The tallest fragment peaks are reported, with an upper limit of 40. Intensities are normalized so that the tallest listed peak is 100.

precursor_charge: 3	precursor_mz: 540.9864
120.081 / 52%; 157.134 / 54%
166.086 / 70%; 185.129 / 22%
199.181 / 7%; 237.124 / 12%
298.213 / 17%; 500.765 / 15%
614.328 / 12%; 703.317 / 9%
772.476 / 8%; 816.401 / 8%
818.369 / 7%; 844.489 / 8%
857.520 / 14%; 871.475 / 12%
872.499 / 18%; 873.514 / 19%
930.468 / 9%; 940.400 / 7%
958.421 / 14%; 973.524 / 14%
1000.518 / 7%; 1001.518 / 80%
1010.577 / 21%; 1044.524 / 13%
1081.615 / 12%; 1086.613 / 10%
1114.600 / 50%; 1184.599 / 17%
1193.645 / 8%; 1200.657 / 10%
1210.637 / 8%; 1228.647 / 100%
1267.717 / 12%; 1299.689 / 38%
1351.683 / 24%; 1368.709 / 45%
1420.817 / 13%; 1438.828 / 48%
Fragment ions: no assignments
Proposed peptide: unknown

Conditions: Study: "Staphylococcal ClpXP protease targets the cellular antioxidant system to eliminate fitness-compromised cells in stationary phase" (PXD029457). Derived from Staphylococcus aureus. 100 µg protein reduced (DTT), alkylated (iodoacetamide), trypsin digested, C18 cleaned; 500 ng on 50 cm PepMap C18 nanoLC, 155 min gradient; Orbitrap Fusion Lumos DDA, HCD, MS1 120k, MS2 30k. Proteins were proteolysed with trypsin. The experiment used Orbitrap Fusion Lumos as its mass spectrometer.